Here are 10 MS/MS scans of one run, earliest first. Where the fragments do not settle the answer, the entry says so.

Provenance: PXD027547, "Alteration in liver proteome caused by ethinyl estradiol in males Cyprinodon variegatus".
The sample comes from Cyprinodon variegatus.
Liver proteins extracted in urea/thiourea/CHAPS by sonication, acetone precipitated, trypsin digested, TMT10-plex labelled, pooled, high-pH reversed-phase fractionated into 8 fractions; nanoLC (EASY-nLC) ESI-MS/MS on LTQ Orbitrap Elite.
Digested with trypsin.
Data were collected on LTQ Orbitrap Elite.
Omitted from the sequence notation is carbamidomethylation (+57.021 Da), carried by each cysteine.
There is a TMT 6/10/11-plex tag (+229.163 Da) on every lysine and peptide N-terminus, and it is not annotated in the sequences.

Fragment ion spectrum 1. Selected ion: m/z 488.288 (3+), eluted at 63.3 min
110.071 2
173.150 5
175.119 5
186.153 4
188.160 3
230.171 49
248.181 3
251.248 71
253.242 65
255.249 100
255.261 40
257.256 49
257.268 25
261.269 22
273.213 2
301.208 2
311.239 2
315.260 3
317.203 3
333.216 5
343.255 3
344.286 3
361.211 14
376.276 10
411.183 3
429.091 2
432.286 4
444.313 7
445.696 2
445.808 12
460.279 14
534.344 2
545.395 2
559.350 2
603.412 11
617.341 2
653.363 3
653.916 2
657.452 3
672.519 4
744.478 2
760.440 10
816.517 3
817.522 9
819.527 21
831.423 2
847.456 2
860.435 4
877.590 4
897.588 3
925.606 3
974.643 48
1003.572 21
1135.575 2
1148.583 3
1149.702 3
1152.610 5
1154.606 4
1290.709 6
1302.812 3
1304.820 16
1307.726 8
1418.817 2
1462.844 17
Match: MVPTTDKGR (85%) / another sequence or form (15%)
PTMs: only the fixed ones
Calculated monoisotopic mass: 1461.8379 Da
Matched intensity: 17%
Measured neutral mass: 1461.842 Da
Order not fixed by the main ion series: P3-G8
Labelled peaks: 175.119 y1, 230.171 whole tag, 333.216 a1, 361.211 b1, 432.286 a2, 460.279 b2, 1003.572 y7, 1462.844 p

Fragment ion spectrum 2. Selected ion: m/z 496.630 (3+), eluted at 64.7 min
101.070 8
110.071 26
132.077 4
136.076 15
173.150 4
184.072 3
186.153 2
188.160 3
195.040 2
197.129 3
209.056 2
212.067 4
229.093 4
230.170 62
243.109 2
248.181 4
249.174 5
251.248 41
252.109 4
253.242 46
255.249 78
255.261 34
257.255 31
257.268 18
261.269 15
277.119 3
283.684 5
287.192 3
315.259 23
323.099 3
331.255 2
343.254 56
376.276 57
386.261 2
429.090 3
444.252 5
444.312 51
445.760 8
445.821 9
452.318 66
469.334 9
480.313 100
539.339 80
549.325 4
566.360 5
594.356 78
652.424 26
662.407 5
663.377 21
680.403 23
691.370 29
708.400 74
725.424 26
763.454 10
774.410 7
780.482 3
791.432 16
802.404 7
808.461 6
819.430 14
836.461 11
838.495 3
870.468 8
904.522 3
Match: LHNNQLYK (99%)
PTMs: only the fixed ones
Calculated monoisotopic mass: 1486.8662 Da
Matched intensity: 61%
Measured neutral mass: 1486.868 Da
Order not fixed by the main ion series: none
Labelled peaks: 101.070 imm. Q, 110.071 imm. H, 136.076 imm. Y, 229.093 internal NN, 230.170 whole tag, 243.109 internal NQ, 252.109 internal HN, 315.259 a1, 343.254 b1, 376.276 y1, 452.318 a2, 480.313 b2, 539.339 y2, 566.360 a3, 594.356 b3, 652.424 y3, 680.403 a4, 691.370 b4-NH3, 708.400 b4, 763.454 y4-NH3, 780.482 y4, 808.461 a5, 819.430 b5-NH3, 836.461 b5

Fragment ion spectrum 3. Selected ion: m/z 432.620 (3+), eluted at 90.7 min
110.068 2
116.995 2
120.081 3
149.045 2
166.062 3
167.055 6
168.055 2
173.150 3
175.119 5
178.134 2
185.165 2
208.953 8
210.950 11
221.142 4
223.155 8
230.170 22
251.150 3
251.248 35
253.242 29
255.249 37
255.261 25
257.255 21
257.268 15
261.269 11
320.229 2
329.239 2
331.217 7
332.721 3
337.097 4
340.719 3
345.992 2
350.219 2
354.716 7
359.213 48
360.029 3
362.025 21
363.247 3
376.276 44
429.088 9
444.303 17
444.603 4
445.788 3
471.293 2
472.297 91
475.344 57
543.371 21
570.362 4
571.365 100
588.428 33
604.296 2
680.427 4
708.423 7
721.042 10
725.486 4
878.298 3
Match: ELVHLVK (99%)
PTMs: only the fixed ones
Calculated monoisotopic mass: 1294.8379 Da
Matched intensity: 61%
Measured neutral mass: 1294.838 Da
Order not fixed by the main ion series: none
Labelled peaks: 223.155 internal HL-CO, 230.170 whole tag, 251.150 internal HL, 331.217 a1, 350.219 internal LVH, 354.716 b4++, 359.213 b1, 363.247 y4++, 376.276 y1, 444.303 a2, 472.297 b2, 475.344 y2, 543.371 a3, 571.365 b3, 588.428 y3, 680.427 a4, 708.423 b4, 725.486 y4

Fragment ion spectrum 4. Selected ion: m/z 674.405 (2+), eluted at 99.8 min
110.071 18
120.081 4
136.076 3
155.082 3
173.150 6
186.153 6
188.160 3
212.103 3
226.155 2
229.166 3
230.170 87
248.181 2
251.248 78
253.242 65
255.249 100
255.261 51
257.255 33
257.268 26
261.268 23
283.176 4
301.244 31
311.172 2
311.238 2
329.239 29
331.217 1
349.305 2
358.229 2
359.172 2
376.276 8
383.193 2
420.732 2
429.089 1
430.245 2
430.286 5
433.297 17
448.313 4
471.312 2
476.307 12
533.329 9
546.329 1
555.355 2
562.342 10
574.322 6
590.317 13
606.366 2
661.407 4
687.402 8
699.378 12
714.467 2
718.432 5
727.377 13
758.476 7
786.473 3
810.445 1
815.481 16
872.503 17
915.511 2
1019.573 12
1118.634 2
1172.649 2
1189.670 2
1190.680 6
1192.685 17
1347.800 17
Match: VFGPGVEGK (99%)
PTMs: only the fixed ones
Calculated monoisotopic mass: 1346.7964 Da
Matched intensity: 37%
Measured neutral mass: 1346.795 Da
Order not fixed by the main ion series: none
Labelled peaks: 120.081 imm. F, 212.103 internal GPG, 230.170 whole tag, 301.244 a1, 311.172 internal GPGV, 329.239 b1, 359.172 internal FGPG, 376.276 y1, 383.193 internal PGVE, 433.297 y2, 448.313 a2, 476.307 b2, 533.329 b3, 562.342 y3, 661.407 y4, 687.402 b5, 718.432 y5, 758.476 a6, 786.473 b6, 815.481 y6, 872.503 y7, 915.511 b7, 1019.573 y8, 1347.800 p

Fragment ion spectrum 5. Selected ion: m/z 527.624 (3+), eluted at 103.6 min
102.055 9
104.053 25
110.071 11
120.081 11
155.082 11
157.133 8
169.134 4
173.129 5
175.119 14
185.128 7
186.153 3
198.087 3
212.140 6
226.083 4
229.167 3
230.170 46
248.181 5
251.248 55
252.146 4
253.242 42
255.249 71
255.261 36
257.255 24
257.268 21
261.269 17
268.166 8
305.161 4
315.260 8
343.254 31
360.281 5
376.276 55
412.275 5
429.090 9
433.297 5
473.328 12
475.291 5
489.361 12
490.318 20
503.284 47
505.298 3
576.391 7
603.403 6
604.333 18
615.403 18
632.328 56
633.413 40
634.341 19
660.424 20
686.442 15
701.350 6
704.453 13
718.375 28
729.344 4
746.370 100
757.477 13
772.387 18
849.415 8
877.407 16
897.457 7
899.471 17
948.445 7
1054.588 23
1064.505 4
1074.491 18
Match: LCENMAGSLK (99%)
PTMs: only the fixed ones
Calculated monoisotopic mass: 1579.8468 Da
Matched intensity: 51%
Measured neutral mass: 1579.850 Da
Order not fixed by the main ion series: none
Labelled peaks: 102.055 imm. E, 104.053 imm. M, 230.170 whole tag, 315.260 a1, 343.254 b1, 376.276 y1, 475.291 a2, 489.361 y2, 503.284 b2, 576.391 y3, 604.333 a3, 615.403 y4-H2O, 632.328 b3, 633.413 y4, 686.442 y5-H2O, 704.453 y5, 718.375 a4, 729.344 b4-NH3, 746.370 b4, 849.415 a5, 877.407 b5, 948.445 b6, 1074.491 b8-H2O

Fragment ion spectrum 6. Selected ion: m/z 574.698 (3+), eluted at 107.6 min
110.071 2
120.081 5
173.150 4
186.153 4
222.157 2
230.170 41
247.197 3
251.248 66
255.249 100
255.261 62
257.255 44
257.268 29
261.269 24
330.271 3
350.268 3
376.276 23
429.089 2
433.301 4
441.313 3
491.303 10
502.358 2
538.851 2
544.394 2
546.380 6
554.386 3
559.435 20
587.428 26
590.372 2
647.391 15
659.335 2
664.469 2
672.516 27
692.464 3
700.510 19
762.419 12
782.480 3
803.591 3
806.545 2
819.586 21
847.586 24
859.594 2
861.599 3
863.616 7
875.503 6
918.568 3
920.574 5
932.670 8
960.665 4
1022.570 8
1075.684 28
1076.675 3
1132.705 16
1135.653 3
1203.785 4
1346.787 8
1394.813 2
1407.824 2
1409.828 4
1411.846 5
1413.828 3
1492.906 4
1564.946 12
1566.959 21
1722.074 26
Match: KIFLDGVDK (99%)
PTMs: only the fixed ones
Calculated monoisotopic mass: 1721.0696 Da
Matched intensity: 42%
Measured neutral mass: 1721.072 Da
Order not fixed by the main ion series: none
Labelled peaks: 120.081 imm. F, 230.170 whole tag, 376.276 y1, 491.303 y2, 559.435 a1, 587.428 b1, 590.372 y3, 647.391 y4, 672.516 a2, 700.510 b2, 762.419 y5, 819.586 a3, 847.586 b3, 875.503 y6, 932.670 a4, 960.665 b4, 1022.570 y7, 1075.684 b5, 1132.705 b6, 1135.653 y8, 1722.074 p

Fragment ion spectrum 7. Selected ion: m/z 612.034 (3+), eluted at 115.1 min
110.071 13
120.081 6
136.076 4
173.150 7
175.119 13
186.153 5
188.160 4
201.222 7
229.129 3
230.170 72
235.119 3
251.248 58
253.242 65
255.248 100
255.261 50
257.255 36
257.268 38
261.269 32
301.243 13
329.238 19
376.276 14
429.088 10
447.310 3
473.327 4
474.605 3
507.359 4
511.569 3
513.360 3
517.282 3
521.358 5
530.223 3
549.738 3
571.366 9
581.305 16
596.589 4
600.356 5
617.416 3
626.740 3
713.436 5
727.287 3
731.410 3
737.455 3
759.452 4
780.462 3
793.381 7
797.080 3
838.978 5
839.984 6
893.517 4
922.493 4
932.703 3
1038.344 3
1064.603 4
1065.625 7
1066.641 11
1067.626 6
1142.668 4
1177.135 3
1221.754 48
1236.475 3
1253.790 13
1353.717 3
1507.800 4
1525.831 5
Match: VIELKPDFTSAR (90%)
PTMs: only the fixed ones
Calculated monoisotopic mass: 1833.0766 Da
Matched intensity: 22%
Measured neutral mass: 1833.080 Da
Order not fixed by the main ion series: I2-E3, L4-K5, P6-D7, F8-A11
Labelled peaks: 120.081 imm. F, 175.119 y1, 229.129 y2-NH3, 230.170 whole tag, 301.243 a1, 329.238 b1, 521.358 b5++, 571.366 b3, 581.305 y5, 793.381 y7, 1253.790 b7

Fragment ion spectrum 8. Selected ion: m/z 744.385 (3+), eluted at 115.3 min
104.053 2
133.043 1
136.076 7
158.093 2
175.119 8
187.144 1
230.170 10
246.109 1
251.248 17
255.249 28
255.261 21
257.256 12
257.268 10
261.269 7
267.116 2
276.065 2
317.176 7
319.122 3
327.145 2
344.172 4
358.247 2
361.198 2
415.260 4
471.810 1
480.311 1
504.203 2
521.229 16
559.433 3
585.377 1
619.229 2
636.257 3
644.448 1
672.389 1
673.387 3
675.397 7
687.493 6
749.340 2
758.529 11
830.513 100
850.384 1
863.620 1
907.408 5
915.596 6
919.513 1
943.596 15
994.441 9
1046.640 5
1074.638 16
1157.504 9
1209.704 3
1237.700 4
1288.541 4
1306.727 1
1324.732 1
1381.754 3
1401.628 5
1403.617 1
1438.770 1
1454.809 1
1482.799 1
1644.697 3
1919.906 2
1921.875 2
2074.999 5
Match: KGADIMYSGTLDCWR (50%) / KGADIMYSGTIDCWR (50%)
Measured neutral mass: 2230.133 Da
Labelled peaks (best match): 104.053 imm. M, 133.043 imm. C(cam), 136.076 imm. Y, 158.093 y1-NH3, 175.119 y1, 230.170 whole tag, 246.109 internal SGT, 276.065 internal DC, 344.172 y2-NH3, 358.247 b3++, 361.198 y2, 504.203 y3-NH3, 521.229 y3, 559.433 a1, 619.229 y4-NH3, 636.257 y4, 644.448 b2, 687.493 a3, 749.340 y5, 830.513 b4, 850.384 y6, 907.408 y7, 915.596 a5, 943.596 b5, 994.441 y8, 1046.640 a6, 1074.638 b6, 1157.504 y9, 1209.704 a7, 1237.700 b7, 1288.541 y10, 1306.727 b8-H2O, 1324.732 b8, 1381.754 b9, 1401.628 y11, 1454.809 a10, 1482.799 b10

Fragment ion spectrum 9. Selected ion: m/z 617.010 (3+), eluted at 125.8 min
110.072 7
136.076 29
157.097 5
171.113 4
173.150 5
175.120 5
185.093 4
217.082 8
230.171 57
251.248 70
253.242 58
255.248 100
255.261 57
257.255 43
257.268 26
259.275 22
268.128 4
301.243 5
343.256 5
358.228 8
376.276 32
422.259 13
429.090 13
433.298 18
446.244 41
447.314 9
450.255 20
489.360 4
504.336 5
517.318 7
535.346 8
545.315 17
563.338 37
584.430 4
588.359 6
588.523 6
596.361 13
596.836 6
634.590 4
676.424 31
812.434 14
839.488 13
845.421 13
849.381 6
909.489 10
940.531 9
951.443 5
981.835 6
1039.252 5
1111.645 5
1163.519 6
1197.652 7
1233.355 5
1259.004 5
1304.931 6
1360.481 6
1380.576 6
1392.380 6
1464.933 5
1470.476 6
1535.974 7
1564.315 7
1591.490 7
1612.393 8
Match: GYILYTPSEYGK (99%)
PTMs: only the fixed ones
Calculated monoisotopic mass: 1848.0075 Da
Matched intensity: 35%
Measured neutral mass: 1848.008 Da
Order not fixed by the main ion series: G1-Y2, S8-E9
Labelled peaks: 136.076 imm. Y, 230.171 whole tag, 376.276 y1, 422.259 a2, 433.298 y2, 446.244 y6-H2O++, 450.255 b2, 535.346 a3, 563.338 b3, 596.361 y3, 676.424 b4, 812.434 y5, 839.488 b5, 909.489 y6, 940.531 b6

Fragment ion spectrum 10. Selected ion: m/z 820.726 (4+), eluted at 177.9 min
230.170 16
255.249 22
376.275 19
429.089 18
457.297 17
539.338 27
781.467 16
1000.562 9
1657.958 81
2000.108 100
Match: VQPQAVAARPPVVDINDLSSLVEIYK (60%) / another sequence or form (40%)
Measured neutral mass: 3278.875 Da
Labelled peaks: 230.170 whole tag, 376.275 y1, 457.297 b2, 539.338 y2, 781.467 y4, 1000.562 b17++, 1657.958 b14, 2000.108 b17